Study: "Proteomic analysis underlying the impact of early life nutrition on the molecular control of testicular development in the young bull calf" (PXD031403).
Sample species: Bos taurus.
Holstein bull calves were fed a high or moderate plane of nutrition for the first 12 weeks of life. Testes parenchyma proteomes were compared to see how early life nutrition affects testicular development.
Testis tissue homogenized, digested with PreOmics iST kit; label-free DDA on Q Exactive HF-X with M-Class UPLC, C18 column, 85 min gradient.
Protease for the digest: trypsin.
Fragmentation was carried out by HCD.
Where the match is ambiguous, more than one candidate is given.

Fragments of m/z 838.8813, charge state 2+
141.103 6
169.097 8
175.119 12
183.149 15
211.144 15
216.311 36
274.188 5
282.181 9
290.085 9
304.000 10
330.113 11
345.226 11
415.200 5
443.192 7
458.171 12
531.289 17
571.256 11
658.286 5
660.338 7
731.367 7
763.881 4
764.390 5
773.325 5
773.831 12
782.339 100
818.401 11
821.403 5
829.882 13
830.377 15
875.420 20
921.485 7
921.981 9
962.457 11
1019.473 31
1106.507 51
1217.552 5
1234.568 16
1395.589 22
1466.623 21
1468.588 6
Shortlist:
  IPAC[Carbamidomethyl]Q[Deamidated]SGSGSAEGEAVR - probable
Formula: C66H109N21O28S
Calculated monoisotopic mass: 1675.7472 Da
Precursor mass error: +0.5 ppm
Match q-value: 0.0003
Observed mass: 1675.748 Da
Residues the ladder does not order: C4-Q5, G13-E14
Peak labels: {"int. PA-28": 141.10, "int. PA": 169.10, "y1": 175.12, "a2": 183.15, "b2": 211.14, "y2": 274.19, "b3": 282.18, "y3": 345.23, "int. PAC[Carbamidomethyl]Q[Deamidated]": 458.17, "y5": 531.29, "b5": 571.26, "b6": 658.29, "y6": 660.34, "y7": 731.37, "y16-18(2+)": 773.33, "y16-17(2+)": 773.83, "y16(2+)": 782.34, "y8": 818.40, "prec-18(2+)": 829.88, "prec-17(2+)": 830.38, "y9": 875.42, "y10": 962.46, "y11": 1019.47, "y12": 1106.51, "y13-18": 1217.55, "y14": 1395.59, "y15": 1466.62}